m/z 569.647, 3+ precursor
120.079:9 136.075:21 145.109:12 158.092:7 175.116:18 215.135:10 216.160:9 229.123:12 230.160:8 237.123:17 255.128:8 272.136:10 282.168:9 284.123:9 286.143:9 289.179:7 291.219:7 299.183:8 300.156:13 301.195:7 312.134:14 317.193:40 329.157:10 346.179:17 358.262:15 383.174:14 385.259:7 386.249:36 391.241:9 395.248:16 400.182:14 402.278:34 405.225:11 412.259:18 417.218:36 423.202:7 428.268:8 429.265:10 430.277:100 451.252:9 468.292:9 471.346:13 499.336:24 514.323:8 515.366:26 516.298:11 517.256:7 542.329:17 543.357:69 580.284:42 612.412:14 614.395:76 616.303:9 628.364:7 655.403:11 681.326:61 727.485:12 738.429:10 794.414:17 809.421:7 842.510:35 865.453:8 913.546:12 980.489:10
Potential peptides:
1) [iTRAQ4plex]-ATLIALDALTYAGNR (99%)
Mods: an iTRAQ 4-plex tag on the N-terminus; Chemical formula: C73[13C]3H127N20[15N]O23; Calculated mass: 1705.9485 Da; Intensity explained: 61%; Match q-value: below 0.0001; Protein match: dTDP-glucose 4,6-dehydratase (rfbB, A0A2W1KL37); Protein positions: 37-51; Protein's organism: Acidithiobacillus ferrooxidans
Peak assignments: 136.075 (imm Y), 145.109 (whole tag), 158.092 (y1-NH3), 175.116 (y1), 272.136 (y2-NH3), 299.183 (b2-H2O), 300.156 (internal ALD), 317.193 (b2), 329.157 (y3-NH3), 346.179 (y3), 402.278 (a3), 417.218 (y4), 430.277 (b3), 515.366 (a4), 543.357 (b4), 580.284 (y5), 614.395 (b5), 681.326 (y6), 727.485 (b6), 794.414 (y7), 842.510 (b7), 865.453 (y8), 913.546 (b8), 980.489 (y9)

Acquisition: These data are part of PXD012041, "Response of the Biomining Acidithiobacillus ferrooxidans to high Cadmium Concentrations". Biological source: Acidithiobacillus ferrooxidans ATCC 53993. The sample: strain: ATCC 53993; material: cells; itraq mix: control (114), adapted to 100 mM CdSO4 (115), 60 min shock in 75 mM CdSO4 (116). Enzymatic digestion was performed using trypsin. Acquisition instrument: TripleTOF 5600.